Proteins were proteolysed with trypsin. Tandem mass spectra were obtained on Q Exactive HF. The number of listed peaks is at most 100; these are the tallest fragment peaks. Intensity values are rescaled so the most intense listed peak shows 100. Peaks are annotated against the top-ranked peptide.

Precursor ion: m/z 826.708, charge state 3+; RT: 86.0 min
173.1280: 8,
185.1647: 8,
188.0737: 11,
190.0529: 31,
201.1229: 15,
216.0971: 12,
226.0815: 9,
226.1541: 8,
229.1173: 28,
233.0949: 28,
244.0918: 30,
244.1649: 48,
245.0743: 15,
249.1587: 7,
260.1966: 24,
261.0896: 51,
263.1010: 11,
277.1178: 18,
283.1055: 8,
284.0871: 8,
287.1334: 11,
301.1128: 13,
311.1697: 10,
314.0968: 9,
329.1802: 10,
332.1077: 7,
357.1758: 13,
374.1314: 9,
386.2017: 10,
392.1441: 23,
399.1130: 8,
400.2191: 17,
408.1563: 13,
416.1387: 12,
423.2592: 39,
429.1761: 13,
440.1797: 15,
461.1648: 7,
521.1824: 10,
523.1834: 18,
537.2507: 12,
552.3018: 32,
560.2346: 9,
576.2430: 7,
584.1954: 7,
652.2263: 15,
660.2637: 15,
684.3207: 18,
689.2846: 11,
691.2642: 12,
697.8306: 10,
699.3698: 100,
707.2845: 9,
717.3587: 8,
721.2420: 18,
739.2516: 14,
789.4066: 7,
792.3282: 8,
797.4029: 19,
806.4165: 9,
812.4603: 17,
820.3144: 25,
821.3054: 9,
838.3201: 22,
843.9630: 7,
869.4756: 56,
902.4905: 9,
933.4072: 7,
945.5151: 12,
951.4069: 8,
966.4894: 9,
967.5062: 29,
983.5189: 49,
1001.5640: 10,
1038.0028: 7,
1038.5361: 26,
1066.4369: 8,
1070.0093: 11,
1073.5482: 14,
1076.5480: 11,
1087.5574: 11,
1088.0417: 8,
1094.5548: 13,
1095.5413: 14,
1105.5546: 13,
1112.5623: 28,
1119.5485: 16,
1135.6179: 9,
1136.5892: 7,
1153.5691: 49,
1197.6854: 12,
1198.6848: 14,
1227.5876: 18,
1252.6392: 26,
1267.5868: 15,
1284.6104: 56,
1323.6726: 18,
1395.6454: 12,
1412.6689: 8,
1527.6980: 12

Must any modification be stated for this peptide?
No, none.

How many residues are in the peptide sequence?
21 amino acid residues.

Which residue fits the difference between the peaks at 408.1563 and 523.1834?
Observed 115.0271, residue mass 115.0269, matched to aspartate (D).

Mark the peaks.
y(5) 699.37; y(11) 1284.61; y(7) 869.48; b(2) 261.09; y(8) 983.52; y(3) 423.26; y(4) 552.30; DQ internal 244.09; a(2) 233.09; y(9) 1112.56; LD internal 229.12; b(7)-H2O 820.31; y(2) 260.20; EFD internal 392.14; b(7) 838.32; b(4) 523.18; EF internal 277.12; y(10) 1227.59; b(6)-H2O 721.24; y(6) 812.46; FEY internal 440.18; DE internal 245.07; y(11)-NH3 1267.59; b(5) 652.23; LD-CO internal 201.12; y(9)-NH3 1095.54; b(6) 739.25; LDQ internal 357.18; b(3) 408.16; y(9)-H2O 1094.55; DQG internal 301.11; y(12)-NH3 1395.65; y(13) 1527.70; DQGD internal 416.14; DQ-CO internal 216.10; FD internal 263.10; y(12)-H2O(2+) 697.83; DES-H2O internal 314.10; EFD-H2O internal 374.13; y(8)-NH3 966.49; b(8) 951.41; y(12) 1412.67; b(9) 1066.44; DES internal 332.11; b(8)-H2O 933.41

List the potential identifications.
* MEFDESVLDQGDENGIFEYIK | near certain

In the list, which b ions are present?
b2, b3, b4, b5, b6, b7, b8 and b9.

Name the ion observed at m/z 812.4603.
The ion at m/z 812.4603 is y(6), corresponding to the last 6 residues (IFEYIK), charge 1+.